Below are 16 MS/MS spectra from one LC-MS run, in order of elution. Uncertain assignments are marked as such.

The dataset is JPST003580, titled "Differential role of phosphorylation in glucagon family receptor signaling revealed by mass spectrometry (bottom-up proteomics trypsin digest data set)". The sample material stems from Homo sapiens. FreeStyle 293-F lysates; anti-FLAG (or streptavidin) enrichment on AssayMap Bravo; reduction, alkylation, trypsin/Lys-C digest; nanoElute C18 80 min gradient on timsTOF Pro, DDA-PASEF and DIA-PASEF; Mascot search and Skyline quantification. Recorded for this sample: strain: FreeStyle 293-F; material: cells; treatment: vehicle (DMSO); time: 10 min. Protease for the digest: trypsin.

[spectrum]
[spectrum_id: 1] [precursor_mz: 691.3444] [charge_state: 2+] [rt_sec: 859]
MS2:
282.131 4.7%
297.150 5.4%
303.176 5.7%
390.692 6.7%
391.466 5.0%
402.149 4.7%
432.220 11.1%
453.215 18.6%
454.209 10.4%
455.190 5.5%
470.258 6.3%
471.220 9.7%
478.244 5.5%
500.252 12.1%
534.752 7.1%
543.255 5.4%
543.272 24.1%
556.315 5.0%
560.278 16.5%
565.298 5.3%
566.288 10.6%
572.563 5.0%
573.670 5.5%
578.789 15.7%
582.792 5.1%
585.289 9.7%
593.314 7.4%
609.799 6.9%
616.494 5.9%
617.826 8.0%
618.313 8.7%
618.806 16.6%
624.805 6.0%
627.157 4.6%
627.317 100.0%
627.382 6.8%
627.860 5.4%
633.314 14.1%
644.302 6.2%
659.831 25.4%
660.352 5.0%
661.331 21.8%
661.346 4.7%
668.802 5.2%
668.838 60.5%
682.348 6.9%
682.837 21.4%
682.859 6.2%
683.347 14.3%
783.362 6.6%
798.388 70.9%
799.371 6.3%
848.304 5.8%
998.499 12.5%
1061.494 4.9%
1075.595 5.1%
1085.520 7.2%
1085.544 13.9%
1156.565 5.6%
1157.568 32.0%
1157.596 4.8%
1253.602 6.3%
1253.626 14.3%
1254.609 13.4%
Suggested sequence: [Carbamidomethyl]-APASSLHTQEAGR
Reliability: 0.90
Not ruled out: -
Fragment annotation: {"303.176": "y3", "432.220": "y4", "560.278": "y5", "661.331": "y6", "798.388": "y7", "998.499": "y9", "1085.544": "y10", "543.272": "y10^2", "1156.565": "y11", "578.789": "y11^2", "1253.626": "y12", "627.317": "y12^2", "297.150": "b3", "471.220": "b5", "543.255": "y5-NH3", "644.302": "y6-NH3", "390.692": "y7-H2O^2", "534.752": "y10-NH3^2", "618.313": "y12-H2O^2", "618.806": "y12-NH3^2", "453.215": "b5-H2O", "566.288": "b6-H2O", "1061.494": "b10-H2O", "682.348": "precursor-H2O^2", "682.837": "precursor-NH3^2"}

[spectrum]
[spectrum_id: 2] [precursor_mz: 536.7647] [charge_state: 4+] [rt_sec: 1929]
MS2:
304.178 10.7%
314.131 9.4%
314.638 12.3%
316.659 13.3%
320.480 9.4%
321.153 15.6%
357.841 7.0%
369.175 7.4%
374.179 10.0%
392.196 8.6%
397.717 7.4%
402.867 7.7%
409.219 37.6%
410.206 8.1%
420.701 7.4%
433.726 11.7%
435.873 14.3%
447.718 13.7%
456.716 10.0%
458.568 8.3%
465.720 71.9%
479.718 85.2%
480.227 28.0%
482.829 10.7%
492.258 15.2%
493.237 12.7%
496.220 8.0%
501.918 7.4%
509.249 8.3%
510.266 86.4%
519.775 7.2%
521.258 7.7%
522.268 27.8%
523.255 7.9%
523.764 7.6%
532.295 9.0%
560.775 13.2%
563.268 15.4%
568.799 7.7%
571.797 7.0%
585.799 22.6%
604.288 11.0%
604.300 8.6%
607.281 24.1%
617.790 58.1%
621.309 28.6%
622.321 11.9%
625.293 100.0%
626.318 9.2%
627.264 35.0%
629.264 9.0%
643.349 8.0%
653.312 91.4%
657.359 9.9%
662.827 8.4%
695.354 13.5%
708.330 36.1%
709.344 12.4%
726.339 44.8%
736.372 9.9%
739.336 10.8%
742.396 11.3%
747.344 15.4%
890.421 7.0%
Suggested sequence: [Carbamidomethyl]-RHEM[Oxidation]PPHIYAITDTAYR
Reliability: 0.45
Not ruled out: RH[Carbamidomethyl]EM[Oxidation]PPHIYAITDTAYR, probability 0.20; RHE[Carbamidomethyl]M[Oxidation]PPHIYAITDTAYR, probability 0.05
Fragment annotation (first sequence): {"409.219": "y3", "510.266": "y4", "625.293": "y5", "726.339": "y6", "480.227": "b3", "627.264": "b4", "314.131": "b4^2", "479.718": "b7^2", "357.841": "b8^3", "617.790": "b9^2", "653.312": "b10^2", "435.873": "b10^3", "321.153": "y2-NH3", "392.196": "y3-NH3", "492.258": "y4-H2O", "493.237": "y4-NH3", "607.281": "y5-H2O", "708.330": "y6-H2O", "563.268": "b4-CH4SO"}

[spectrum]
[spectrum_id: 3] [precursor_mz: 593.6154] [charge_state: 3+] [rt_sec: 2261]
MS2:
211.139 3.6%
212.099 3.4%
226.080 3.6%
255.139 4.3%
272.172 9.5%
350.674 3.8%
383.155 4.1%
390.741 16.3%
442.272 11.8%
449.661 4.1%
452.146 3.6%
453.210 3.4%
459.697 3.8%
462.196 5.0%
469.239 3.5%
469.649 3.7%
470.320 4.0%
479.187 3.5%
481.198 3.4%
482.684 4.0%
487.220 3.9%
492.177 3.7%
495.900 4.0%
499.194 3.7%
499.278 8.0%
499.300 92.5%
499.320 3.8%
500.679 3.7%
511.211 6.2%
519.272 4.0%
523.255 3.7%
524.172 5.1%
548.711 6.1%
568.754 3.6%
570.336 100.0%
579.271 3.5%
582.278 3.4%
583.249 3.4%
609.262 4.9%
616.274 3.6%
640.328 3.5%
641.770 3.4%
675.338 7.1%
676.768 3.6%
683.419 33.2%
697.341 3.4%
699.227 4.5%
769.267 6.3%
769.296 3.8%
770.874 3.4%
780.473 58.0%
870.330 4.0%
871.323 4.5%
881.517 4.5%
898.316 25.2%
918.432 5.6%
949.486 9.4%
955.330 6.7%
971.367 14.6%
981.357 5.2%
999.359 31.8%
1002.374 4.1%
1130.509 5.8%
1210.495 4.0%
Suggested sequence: GGGSQDSSAETPLAGGLPR with a sodium ion in place of a proton (+21.982 Da) (unlocalised)
Reliability: 0.90
Not ruled out: -
Fragment annotation: {"272.172": "y2", "442.272": "y4", "499.300": "y5", "570.336": "y6", "683.419": "y7", "780.473": "y8", "390.741": "y8^2", "881.517": "y9", "524.172": "b6", "769.267": "b9", "898.316": "b10", "999.359": "b11", "981.357": "b11-H2O", "971.367": "a11"}

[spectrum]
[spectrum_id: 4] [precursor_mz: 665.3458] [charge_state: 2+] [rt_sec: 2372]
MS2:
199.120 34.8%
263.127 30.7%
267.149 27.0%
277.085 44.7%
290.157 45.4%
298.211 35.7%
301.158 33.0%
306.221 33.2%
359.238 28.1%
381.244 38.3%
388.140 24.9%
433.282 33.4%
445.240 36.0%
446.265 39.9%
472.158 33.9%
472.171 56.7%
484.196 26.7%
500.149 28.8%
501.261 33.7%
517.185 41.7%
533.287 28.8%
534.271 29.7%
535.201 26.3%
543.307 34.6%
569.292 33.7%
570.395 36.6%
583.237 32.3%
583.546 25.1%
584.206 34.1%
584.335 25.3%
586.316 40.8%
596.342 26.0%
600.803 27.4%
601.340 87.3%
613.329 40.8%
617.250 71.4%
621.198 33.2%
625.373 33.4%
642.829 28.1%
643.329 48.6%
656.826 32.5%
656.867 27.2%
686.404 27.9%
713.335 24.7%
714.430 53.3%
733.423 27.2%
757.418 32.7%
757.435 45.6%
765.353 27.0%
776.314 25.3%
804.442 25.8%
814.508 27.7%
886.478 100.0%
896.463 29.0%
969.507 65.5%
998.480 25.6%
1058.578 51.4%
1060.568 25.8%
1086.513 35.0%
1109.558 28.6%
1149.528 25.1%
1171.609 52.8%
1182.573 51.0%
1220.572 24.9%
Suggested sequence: [Carbamidomethyl]-TNDEVIHGIFK
Reliability: 0.40
Not ruled out: -
Fragment annotation: {"601.340": "y5", "714.430": "y6", "1171.609": "y10", "586.316": "y10^2", "388.140": "b3", "517.185": "b4", "656.826": "precursor-NH3^2"}

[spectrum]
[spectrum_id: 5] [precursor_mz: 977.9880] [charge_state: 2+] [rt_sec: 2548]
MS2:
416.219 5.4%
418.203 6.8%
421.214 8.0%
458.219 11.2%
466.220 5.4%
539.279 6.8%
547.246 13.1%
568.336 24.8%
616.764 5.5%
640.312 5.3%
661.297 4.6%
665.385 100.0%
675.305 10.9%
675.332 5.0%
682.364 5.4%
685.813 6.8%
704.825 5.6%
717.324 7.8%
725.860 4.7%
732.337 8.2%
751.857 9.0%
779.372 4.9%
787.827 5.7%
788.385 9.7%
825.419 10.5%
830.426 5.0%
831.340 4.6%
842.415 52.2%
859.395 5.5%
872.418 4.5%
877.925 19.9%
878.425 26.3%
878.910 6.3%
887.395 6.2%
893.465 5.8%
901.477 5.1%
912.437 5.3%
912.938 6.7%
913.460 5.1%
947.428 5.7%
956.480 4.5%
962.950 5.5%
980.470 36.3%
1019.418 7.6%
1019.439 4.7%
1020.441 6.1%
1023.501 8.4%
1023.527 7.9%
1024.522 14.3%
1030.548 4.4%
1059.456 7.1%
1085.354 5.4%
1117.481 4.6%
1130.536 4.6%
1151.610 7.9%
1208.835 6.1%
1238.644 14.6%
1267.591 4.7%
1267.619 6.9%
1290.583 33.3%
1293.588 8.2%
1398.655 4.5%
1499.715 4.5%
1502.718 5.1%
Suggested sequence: TVAPSTC[Carbamidomethyl]SKPTC[Carbamidomethyl]PPPELL
Reliability: 0.99
Not ruled out: -
Fragment annotation: {"568.336": "y5", "665.385": "y6", "825.419": "y7", "1023.527": "y9", "1151.610": "y10", "1238.644": "y11", "1398.655": "y12", "1499.715": "y13", "842.415": "y15^2", "877.925": "y16^2", "717.324": "b7", "1130.536": "b11", "1290.583": "b12", "912.437": "b17^2", "539.279": "b6-H2O", "458.219": "b9-NH3^2", "685.813": "b13-NH3^2", "661.297": "internal PSTC[Carbamidomethyl]SK", "878.425": "y16^2 M+1", "912.938": "b17^2 M+1"}

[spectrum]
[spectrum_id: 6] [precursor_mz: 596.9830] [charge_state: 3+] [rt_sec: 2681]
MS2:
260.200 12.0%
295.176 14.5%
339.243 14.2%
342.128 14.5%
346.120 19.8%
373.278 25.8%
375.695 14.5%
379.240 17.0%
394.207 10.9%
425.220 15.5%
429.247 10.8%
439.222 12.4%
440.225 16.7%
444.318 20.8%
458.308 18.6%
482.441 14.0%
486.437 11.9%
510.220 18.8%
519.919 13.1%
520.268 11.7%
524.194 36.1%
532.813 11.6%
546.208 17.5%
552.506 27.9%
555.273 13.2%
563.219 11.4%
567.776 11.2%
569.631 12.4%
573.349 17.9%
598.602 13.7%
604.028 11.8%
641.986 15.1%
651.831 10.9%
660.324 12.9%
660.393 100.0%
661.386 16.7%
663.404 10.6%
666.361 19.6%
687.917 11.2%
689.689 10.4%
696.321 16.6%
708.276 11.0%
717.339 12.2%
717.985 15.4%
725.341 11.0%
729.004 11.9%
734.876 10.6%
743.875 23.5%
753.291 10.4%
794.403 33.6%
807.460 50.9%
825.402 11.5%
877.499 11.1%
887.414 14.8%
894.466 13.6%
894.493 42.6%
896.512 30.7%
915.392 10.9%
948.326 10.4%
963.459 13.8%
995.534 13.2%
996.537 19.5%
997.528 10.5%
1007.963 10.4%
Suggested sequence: [Carbamidomethyl]-VKPAPDETSFSEALLK
Reliability: 0.30
Not ruled out: -
Fragment annotation: {"260.200": "y2", "373.278": "y3", "444.318": "y4", "660.393": "y6", "807.460": "y7", "894.493": "y8", "995.534": "y9", "794.403": "b7", "660.324": "y12-NH3^2", "743.875": "y14-H2O^2", "439.222": "b8-H2O^2", "342.128": "internal PDE", "510.220": "internal PAPDE"}

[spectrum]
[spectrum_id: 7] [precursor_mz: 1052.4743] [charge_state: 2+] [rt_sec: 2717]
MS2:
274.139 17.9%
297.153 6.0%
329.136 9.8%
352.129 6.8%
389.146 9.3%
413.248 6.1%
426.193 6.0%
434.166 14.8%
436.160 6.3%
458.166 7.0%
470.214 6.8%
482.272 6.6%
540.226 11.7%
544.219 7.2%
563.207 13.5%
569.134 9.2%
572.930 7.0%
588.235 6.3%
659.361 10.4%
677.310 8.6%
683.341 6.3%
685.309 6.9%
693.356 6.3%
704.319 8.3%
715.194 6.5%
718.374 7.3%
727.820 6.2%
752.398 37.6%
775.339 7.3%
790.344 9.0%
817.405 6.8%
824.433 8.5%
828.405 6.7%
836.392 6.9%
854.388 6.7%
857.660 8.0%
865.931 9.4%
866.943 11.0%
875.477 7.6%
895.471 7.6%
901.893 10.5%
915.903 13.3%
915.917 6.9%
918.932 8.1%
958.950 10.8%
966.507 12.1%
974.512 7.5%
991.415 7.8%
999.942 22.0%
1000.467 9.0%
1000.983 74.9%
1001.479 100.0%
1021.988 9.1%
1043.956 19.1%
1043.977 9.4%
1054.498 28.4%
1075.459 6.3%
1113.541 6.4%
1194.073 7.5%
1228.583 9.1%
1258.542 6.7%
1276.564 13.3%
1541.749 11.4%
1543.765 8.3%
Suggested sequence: [Carbamidomethyl]-HPHDIIDDINSGAVEC[Carbamidomethyl]PAS
Reliability: 0.15
Not ruled out: HPHDIIDD[Carbamidomethyl]INSGAVEC[Carbamidomethyl]PAS, probability 0.10; HPH[Carbamidomethyl]DIIDDINSGAVEC[Carbamidomethyl]PAS, probability 0.10; H[Carbamidomethyl]PHDIIDDINSGAVEC[Carbamidomethyl]PAS, probability 0.05
Fragment annotation (first sequence): {"274.139": "y3", "434.166": "y4", "563.207": "y5", "790.344": "y8", "991.415": "y10", "544.219": "b4", "1000.467": "b8", "1113.541": "b9", "1541.749": "b14", "915.903": "b16^2", "999.942": "b18^2", "752.398": "b6-H2O", "677.310": "b12-H2O^2", "1043.956": "precursor-NH3^2", "389.146": "internal VEC[Carbamidomethyl]", "458.166": "internal EC[Carbamidomethyl]PA"}

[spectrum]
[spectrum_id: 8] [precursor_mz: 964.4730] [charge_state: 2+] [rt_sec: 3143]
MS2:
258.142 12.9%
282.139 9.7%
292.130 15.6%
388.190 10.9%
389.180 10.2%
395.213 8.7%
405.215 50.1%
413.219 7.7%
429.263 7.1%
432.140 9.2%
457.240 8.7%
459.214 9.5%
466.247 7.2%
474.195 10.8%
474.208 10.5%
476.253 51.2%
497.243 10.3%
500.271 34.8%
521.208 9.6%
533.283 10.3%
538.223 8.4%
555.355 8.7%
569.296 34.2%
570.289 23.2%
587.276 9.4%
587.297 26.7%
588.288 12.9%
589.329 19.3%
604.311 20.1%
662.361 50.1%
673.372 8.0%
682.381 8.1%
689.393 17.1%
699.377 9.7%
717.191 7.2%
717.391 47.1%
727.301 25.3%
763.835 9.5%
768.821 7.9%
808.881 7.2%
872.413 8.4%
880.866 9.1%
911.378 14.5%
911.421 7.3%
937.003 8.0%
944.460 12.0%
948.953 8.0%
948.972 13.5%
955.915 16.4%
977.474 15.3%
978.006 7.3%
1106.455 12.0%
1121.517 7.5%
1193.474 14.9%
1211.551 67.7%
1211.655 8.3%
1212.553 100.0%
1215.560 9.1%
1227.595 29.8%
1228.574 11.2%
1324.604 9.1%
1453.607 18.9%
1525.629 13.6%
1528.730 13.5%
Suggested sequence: ALQSGFLPYC[Carbamidomethyl]EPVYQR
Reliability: 0.85
Not ruled out: -
Fragment annotation: {"466.247": "y3", "662.361": "y5", "1211.551": "y9", "1528.730": "y12", "872.413": "y14^2", "457.240": "b5", "604.311": "b6", "717.391": "b7", "587.276": "b6-NH3", "699.377": "b7-H2O", "292.130": "internal SGF", "405.215": "internal SGFL", "1212.553": "y9 M+1"}

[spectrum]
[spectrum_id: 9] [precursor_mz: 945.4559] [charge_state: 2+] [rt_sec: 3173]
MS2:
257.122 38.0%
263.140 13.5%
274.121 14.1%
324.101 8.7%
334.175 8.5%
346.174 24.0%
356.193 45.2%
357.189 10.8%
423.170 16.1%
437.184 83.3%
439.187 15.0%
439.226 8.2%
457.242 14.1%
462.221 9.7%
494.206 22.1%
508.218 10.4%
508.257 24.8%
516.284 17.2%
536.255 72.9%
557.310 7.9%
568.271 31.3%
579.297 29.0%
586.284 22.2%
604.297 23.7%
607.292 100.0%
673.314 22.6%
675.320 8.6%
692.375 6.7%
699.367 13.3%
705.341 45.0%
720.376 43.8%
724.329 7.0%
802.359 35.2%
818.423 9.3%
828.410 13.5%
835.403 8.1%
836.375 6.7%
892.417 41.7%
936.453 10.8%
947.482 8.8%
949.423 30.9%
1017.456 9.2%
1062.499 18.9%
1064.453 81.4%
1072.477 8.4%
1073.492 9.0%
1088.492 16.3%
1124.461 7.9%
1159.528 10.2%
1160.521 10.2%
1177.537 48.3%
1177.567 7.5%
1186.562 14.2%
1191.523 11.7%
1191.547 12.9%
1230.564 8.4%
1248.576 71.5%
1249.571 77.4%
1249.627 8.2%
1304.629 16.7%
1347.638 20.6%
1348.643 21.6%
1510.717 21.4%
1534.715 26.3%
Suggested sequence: [Carbamidomethyl]-AQVTELEDELTAAEDAK
Reliability: 0.75
Not ruled out: -
Fragment annotation: {"462.221": "y4", "604.297": "y6", "705.341": "y7", "818.423": "y8", "947.482": "y9", "1062.499": "y10", "1191.547": "y11", "1304.629": "y12", "1534.715": "y14", "257.122": "b2", "356.193": "b3", "457.242": "b4", "586.284": "b5", "699.367": "b6", "828.410": "b7", "1072.477": "b9", "439.226": "b4-H2O", "568.271": "b5-H2O", "936.453": "precursor-H2O^2"}

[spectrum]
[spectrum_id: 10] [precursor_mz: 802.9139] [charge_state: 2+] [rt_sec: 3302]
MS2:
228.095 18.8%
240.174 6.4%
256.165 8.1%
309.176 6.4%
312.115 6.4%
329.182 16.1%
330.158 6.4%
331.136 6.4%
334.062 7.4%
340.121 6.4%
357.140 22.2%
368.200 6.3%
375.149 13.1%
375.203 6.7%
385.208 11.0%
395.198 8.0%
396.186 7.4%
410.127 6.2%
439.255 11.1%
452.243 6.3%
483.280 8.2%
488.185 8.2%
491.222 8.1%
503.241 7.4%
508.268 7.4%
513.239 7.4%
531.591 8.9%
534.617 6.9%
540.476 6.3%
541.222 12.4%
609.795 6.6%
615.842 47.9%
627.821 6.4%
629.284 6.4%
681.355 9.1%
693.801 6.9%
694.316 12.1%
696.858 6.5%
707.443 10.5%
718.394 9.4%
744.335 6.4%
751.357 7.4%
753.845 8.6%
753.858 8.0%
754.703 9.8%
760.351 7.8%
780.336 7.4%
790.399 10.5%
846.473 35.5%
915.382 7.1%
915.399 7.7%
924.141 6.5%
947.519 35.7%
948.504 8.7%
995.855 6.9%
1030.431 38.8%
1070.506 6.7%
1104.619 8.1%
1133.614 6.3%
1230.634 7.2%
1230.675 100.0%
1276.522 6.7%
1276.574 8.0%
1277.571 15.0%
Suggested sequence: [Carbamidomethyl]-STEPSVTPDLLNFK
Reliability: 0.40
Not ruled out: -
Fragment annotation: {"846.473": "y7", "947.519": "y8", "1133.614": "y10", "1230.675": "y11", "615.842": "y11^2", "375.149": "b3", "228.095": "b2-H2O", "357.140": "b3-H2O", "541.222": "b5-H2O", "375.203": "internal LNF", "385.208": "internal PSVT", "439.255": "internal PDLL"}

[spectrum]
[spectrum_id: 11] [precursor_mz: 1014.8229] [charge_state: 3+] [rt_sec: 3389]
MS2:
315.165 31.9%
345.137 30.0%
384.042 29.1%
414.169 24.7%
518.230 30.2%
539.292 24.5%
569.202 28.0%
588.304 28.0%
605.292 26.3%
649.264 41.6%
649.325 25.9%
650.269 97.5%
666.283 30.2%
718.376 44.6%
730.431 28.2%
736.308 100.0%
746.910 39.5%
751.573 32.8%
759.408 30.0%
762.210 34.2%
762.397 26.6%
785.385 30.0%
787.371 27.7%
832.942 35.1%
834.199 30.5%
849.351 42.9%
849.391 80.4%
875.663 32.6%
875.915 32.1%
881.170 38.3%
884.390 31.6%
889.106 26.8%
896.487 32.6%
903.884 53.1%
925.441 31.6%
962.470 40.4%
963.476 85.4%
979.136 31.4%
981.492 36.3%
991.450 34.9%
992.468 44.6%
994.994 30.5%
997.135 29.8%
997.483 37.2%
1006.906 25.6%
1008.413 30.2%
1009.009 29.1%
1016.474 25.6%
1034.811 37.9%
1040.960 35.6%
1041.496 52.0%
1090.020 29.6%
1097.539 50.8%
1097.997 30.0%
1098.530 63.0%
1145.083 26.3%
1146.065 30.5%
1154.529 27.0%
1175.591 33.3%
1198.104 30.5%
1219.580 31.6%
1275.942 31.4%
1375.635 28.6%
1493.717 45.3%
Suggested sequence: LYQAELSQM[Oxidation]QTQISETNVILSMDNNR
Reliability: 0.90
Not ruled out: -
Fragment annotation: {"518.230": "y4", "649.264": "y5", "736.308": "y6", "849.391": "y7", "962.470": "y8", "1175.591": "y10", "588.304": "y10^2", "1219.580": "y21^2", "605.292": "b5", "718.376": "b6", "1154.529": "y20-NH3^2", "315.165": "internal TNV"}

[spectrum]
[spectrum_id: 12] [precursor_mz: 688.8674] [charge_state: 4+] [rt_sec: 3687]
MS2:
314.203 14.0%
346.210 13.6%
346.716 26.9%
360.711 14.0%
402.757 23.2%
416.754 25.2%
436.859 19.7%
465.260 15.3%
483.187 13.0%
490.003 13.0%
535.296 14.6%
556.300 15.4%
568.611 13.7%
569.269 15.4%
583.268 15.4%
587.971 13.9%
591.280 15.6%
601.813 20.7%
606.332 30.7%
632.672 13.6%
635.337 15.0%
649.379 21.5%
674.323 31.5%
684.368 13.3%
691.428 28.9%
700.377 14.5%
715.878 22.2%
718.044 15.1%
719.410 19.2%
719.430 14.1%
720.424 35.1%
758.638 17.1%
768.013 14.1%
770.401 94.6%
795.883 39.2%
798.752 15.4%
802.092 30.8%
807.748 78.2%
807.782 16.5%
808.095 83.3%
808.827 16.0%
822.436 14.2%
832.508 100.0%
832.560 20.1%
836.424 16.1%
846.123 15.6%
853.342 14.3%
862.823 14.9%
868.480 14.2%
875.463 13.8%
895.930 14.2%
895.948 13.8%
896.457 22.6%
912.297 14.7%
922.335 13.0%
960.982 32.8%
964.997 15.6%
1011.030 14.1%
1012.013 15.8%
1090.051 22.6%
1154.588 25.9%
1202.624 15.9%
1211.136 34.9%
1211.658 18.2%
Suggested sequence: AGLLHNILPSQSTDLHHSVGTELLSL
Reliability: 0.70
Not ruled out: -
Fragment annotation: {"960.982": "y18^2", "875.463": "y24^3", "606.332": "b6", "719.410": "b7", "832.508": "b8", "416.754": "b8^2", "1011.030": "b19^2", "1090.051": "b21^2", "1154.588": "b22^2", "1211.136": "b23^2", "807.748": "b23^3", "314.203": "y3-H2O", "715.878": "b14-NH3^2", "1202.624": "b23-NH3^2", "684.368": "precursor-H2O^4"}

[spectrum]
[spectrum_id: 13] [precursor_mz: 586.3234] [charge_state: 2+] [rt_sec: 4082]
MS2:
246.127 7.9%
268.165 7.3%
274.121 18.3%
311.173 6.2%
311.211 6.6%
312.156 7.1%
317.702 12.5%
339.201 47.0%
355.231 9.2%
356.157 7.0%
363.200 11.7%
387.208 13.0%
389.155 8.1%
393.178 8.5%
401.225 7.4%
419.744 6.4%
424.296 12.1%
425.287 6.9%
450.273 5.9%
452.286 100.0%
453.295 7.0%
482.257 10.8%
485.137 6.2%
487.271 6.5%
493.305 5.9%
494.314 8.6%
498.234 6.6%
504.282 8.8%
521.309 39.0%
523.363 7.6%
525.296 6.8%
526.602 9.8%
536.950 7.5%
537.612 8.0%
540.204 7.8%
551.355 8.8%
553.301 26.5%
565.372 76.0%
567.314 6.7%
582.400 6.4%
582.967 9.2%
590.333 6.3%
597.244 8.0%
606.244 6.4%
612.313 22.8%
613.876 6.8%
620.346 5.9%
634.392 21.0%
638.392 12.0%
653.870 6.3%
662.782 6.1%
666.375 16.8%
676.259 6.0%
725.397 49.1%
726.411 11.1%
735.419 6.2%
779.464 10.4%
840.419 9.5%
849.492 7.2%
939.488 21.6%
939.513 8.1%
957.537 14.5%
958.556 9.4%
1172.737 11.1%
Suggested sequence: DVPIGAIIC[Carbamidomethyl]IT
Reliability: 0.90
Not ruled out: -
Fragment annotation: {"393.178": "y3", "957.537": "y9", "312.156": "b3", "482.257": "b5", "553.301": "b6", "666.375": "b7", "779.464": "b8", "939.488": "b9", "939.513": "y9-H2O", "525.296": "a6"}

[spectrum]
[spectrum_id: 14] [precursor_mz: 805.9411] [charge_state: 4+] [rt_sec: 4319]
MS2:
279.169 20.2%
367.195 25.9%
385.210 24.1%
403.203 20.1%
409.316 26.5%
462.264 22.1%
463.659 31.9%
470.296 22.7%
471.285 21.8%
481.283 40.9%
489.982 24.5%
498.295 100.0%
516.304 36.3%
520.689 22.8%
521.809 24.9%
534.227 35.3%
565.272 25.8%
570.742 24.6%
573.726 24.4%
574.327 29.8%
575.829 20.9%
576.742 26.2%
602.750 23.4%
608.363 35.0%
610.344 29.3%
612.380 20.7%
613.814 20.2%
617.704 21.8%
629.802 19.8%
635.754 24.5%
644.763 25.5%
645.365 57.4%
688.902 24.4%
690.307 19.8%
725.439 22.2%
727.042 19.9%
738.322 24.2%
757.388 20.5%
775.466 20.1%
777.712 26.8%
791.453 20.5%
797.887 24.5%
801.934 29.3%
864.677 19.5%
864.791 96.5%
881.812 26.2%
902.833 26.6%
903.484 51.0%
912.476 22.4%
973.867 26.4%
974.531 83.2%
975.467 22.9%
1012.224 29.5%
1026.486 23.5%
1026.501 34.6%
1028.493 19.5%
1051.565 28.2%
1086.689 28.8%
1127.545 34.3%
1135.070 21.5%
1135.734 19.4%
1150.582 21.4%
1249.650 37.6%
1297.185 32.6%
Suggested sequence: STLTLIPLLGVH[Carbamidomethyl]EVVFAFVTDEHAQGTLR
Reliability: 0.25
Not ruled out: STLTLIPLLGVHE[Carbamidomethyl]VVFAFVTDEHAQGTLR, probability 0.10
Fragment annotation (first sequence): {"574.327": "y5", "645.365": "y6", "1026.501": "y9", "1127.545": "y10", "613.814": "y11^2", "1135.070": "y20^2", "864.791": "y23^3", "973.867": "y26^3", "516.304": "b5", "385.210": "b4-H2O", "498.295": "b5-H2O"}

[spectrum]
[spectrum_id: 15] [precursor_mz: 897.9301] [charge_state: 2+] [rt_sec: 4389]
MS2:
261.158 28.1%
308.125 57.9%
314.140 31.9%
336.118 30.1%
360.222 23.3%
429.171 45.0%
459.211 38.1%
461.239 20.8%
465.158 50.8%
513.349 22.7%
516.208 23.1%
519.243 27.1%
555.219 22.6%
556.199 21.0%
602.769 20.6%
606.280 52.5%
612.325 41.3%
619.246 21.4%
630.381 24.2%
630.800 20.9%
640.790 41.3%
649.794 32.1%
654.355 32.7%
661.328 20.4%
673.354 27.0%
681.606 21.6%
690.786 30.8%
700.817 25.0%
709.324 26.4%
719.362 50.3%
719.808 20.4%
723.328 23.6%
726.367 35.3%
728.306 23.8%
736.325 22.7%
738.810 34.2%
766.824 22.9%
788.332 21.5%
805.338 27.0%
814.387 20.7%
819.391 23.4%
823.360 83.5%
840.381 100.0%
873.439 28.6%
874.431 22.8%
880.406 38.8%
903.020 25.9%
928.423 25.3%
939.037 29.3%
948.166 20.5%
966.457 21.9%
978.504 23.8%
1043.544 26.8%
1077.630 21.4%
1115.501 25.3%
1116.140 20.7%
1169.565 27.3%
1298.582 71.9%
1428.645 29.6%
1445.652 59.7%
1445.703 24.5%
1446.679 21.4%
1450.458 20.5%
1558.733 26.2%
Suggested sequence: ANQDSGPGLSLEEFIAF
Reliability: 0.90
Not ruled out: -
Fragment annotation: {"429.171": "b4", "516.208": "b5", "840.381": "b9", "1298.582": "b13", "1445.652": "b14", "1558.733": "b15", "555.219": "b6-H2O", "556.199": "b6-NH3", "823.360": "b9-NH3", "461.239": "internal EFIA", "519.243": "internal LEEF"}

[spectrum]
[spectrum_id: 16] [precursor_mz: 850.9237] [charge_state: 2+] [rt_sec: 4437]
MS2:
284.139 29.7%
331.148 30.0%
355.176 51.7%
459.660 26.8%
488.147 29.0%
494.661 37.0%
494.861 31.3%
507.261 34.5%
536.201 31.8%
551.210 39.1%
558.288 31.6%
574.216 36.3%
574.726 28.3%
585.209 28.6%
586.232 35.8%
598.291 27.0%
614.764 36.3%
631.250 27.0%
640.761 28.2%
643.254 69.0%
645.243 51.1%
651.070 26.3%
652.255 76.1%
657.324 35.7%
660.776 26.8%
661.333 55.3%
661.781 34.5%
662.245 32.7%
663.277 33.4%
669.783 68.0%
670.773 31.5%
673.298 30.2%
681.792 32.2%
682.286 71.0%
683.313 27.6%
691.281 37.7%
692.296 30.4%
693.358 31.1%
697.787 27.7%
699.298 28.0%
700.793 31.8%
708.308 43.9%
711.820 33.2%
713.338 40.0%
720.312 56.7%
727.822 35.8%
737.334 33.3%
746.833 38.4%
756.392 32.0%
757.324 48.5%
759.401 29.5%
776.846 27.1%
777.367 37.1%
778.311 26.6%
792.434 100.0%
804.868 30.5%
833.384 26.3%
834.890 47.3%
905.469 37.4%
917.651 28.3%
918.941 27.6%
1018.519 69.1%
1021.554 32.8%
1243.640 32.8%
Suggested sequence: YPGVIYVPEPWAFY
Reliability: 0.55
Not ruled out: -
Fragment annotation: {"683.313": "y5", "693.358": "b6", "792.434": "b7", "1018.519": "b9"}